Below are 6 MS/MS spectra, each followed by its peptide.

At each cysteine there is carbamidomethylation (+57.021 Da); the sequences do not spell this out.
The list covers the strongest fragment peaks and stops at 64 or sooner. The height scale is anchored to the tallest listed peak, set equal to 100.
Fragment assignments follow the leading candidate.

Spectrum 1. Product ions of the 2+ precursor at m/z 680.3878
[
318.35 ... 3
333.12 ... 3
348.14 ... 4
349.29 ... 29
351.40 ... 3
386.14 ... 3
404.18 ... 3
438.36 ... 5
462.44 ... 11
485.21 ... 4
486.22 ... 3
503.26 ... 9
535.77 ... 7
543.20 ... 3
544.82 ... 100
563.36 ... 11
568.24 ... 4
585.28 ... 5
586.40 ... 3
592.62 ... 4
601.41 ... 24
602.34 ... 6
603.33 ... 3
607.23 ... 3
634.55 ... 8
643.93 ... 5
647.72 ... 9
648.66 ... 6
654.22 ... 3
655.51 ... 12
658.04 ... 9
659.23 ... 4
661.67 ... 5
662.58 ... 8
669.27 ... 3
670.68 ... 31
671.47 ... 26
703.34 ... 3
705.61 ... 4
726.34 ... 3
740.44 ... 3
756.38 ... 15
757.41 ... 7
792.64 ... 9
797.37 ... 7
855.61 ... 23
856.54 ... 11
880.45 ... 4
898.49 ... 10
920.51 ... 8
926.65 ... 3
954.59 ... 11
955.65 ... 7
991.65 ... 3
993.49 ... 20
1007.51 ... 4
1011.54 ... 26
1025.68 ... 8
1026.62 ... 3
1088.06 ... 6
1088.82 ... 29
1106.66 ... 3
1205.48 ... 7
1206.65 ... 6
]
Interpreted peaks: 349.29 y3, 462.44 y4, 563.36 y5, 634.55 y6, 705.61 y7, 792.64 y8, 920.51 y9, 991.65 y10, 1088.82 y11, 544.82 y11 2+, 601.41 y12 2+, 655.51 b7, 726.34 b8, 797.37 b9, 898.49 b10, 1011.54 b11, 351.40 b4-H2O, 880.45 b10-H2O, 993.49 b11-H2O
Assignment: SALPAQSAATLPAR(+6) (very high, 99%)
Monoisotopic mass: 1358.7613 Da | Source protein: Spectrin beta chain, non-erythrocytic 1 (Sptbn1, Q62261) | Residues: 2177-2190

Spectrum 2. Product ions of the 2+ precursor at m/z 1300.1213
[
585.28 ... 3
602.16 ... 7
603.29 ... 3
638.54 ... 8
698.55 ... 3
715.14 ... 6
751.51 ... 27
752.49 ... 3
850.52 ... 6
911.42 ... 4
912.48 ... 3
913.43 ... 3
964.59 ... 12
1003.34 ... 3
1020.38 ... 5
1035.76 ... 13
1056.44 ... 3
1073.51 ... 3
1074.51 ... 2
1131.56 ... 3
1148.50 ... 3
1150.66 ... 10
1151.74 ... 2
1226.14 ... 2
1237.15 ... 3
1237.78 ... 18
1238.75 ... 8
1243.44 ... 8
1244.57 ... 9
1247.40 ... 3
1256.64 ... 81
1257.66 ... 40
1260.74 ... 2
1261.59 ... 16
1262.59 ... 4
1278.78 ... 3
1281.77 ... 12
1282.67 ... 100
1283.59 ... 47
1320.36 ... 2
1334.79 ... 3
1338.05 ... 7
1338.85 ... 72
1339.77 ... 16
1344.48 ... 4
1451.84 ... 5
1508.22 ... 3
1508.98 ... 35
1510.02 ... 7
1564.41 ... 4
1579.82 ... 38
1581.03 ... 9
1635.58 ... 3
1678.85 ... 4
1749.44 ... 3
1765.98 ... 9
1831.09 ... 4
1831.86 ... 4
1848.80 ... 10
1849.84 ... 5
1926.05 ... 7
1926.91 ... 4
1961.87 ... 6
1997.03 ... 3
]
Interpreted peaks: 638.54 y5, 751.51 y6, 850.52 y7, 964.59 y8, 1035.76 y9, 1150.66 y10, 1237.78 y11, 1338.85 y12, 1451.84 y13, 1508.98 y14, 1579.82 y15, 1678.85 y16, 1765.98 y17, 1926.05 y18, 1997.03 y19, 1020.38 b9, 1148.50 b11, 1261.59 b12, 1635.58 b16, 1848.80 b18, 1961.87 b19, 585.28 b5-H2O, 1003.34 b9-NH3, 1073.51 b10-H2O, 1131.56 b11-NH3, 1244.57 b12-NH3, 752.49 y6 isotope, 1151.74 y10 isotope, 1238.75 y11 isotope, 1262.59 b12 isotope, 1339.77 y12 isotope, 1510.02 y14 isotope, 1849.84 b18 isotope, 1926.91 y18 isotope
Assignment: LNEDMACSVAGITSDANVLTNELR(+6) (very high, 99%)
Monoisotopic mass: 2598.2361 Da | Source protein: Proteasome subunit alpha type-4 (Psma4, Q9R1P0) | Residues: 68-91

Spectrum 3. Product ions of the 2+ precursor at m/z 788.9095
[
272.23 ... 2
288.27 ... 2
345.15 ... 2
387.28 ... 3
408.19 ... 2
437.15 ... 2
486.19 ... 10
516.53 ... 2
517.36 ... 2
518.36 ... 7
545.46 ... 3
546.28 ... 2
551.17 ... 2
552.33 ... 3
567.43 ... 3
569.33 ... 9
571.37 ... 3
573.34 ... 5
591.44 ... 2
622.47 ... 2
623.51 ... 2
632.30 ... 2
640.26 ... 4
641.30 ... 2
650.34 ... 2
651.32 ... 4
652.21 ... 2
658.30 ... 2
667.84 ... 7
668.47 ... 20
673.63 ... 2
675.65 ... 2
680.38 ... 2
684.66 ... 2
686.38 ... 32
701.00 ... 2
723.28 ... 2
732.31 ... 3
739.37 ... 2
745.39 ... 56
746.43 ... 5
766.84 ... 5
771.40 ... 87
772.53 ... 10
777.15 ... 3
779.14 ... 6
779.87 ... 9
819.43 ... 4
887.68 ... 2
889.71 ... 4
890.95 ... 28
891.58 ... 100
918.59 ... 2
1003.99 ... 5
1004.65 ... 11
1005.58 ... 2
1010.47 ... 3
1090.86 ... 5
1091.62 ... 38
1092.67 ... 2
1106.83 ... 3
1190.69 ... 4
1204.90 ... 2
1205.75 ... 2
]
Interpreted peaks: 567.43 y5, 891.58 y8, 1004.65 y9, 1091.62 y10, 1190.69 y11, 387.28 b4, 486.19 b5, 573.34 b6, 686.38 b7, 1010.47 b10, 668.47 b7-H2O, 779.87 p-H2O 2+, 1005.58 y9 isotope, 1092.67 y10 isotope
Assignment: GDVDVSIPNIEGDLK(+6) (very high, 99%)
Monoisotopic mass: 1575.8087 Da | Source protein: AHNAK nucleoprotein (Ahnak, E9Q616) | Residues: 2963-2977

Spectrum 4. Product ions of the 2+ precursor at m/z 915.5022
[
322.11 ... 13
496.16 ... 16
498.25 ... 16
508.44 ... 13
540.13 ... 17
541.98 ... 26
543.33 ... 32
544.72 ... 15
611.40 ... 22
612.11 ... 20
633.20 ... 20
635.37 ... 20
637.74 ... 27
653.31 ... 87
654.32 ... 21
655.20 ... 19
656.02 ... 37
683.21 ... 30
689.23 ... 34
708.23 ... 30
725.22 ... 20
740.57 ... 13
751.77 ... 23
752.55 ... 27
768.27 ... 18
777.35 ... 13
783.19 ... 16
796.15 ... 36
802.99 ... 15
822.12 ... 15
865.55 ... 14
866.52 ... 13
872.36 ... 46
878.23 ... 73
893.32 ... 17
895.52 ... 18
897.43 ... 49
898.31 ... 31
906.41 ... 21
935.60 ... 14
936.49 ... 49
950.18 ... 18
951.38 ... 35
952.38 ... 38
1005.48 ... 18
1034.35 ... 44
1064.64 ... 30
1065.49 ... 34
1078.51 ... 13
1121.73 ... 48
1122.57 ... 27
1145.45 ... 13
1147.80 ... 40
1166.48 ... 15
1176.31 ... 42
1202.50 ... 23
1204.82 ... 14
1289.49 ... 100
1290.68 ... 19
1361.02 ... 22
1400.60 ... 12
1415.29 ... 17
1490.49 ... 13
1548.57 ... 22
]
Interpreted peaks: 612.11 y5, 683.21 y6, 796.15 y7, 895.52 y8, 952.38 y9, 1065.49 y10, 708.23 b7, 878.23 b9, 1034.35 b11, 1548.57 b16, 322.11 y3-NH3, 906.41 p-H2O 2+
Assignment: VSHALAEGLGVIACIGEK(+6) (very high, 99%)
Monoisotopic mass: 1828.9812 Da | Source protein: Triosephosphate isomerase (Tpi1, P17751) | Residues: 114-131

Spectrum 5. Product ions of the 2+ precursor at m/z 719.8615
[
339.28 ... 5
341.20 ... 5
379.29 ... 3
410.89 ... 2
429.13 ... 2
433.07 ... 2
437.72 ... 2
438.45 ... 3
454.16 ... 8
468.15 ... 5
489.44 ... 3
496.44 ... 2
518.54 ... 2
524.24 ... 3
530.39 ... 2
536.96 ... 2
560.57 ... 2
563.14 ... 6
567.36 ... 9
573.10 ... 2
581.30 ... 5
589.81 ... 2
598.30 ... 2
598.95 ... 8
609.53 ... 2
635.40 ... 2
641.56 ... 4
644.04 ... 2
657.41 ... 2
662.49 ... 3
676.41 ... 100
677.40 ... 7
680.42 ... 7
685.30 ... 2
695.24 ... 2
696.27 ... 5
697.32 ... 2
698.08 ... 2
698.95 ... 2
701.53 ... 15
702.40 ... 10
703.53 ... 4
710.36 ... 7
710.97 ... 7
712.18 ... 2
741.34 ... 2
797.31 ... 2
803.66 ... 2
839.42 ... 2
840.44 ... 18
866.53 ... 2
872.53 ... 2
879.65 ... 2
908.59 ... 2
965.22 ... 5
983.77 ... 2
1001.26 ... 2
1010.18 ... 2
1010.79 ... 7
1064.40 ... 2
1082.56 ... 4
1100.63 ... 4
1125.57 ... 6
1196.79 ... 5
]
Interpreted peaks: 339.28 y3, 438.45 y4, 567.36 y5, 680.42 y6, 840.44 y7, 1125.57 y10, 1196.79 y11, 598.95 y11 2+, 1100.63 b10, 662.49 y6-H2O, 581.30 b6-H2O, 1082.56 b10-H2O, 710.97 p-H2O 2+
Assignment: EIADGLCLEVEGK(+6) (very high, 99%)
Monoisotopic mass: 1437.7117 Da | Source protein: Translationally-controlled tumor protein (Tpt1, P63028) | Residues: 22-34

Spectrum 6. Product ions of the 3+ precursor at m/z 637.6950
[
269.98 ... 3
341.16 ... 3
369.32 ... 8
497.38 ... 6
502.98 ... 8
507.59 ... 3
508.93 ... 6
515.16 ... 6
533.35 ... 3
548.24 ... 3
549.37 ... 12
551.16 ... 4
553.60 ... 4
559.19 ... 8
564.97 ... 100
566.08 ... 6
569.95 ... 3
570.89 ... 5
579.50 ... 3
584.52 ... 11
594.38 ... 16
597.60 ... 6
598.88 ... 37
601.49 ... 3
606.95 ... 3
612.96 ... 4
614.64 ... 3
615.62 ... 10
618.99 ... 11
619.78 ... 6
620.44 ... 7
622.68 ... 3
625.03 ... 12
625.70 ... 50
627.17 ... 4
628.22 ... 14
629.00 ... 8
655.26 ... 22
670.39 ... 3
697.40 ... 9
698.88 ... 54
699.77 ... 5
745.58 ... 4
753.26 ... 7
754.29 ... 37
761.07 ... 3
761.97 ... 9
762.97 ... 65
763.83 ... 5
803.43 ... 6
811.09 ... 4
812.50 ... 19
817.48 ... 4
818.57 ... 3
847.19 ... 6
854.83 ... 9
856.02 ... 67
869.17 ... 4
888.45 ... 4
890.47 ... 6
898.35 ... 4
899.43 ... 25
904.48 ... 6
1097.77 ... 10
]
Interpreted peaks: 1097.77 y10, 549.37 y10 2+, 598.88 y11 2+, 655.26 y12 2+, 698.88 y13 2+, 762.97 y14 2+, 812.50 y15 2+, 856.02 y16 2+, 899.43 y17 2+, 515.16 b5, 612.96 b12 2+, 761.97 b15 2+, 670.39 y6-NH3, 697.40 b7-H2O
Assignment: ISSVQSIVPALEIANAHR(+6) (very high, 99%)
Monoisotopic mass: 1910.0681 Da | Source protein: 60 kDa heat shock protein, mitochondrial (Hspd1, P63038) | Residues: 251-268

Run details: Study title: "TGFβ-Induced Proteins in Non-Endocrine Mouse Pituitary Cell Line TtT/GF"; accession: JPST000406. The sample was taken from Mus musculus. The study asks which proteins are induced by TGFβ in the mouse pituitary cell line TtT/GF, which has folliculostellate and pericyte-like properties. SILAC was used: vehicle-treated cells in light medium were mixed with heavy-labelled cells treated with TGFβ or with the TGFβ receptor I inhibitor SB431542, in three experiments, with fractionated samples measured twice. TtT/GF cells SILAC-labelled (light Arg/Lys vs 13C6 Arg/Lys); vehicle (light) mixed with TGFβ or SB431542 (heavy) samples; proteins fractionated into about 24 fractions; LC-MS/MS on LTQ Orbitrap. The digesting enzyme was trypsin. These spectra were measured on LTQ Orbitrap. Fragment tolerance: 0.5 m/z.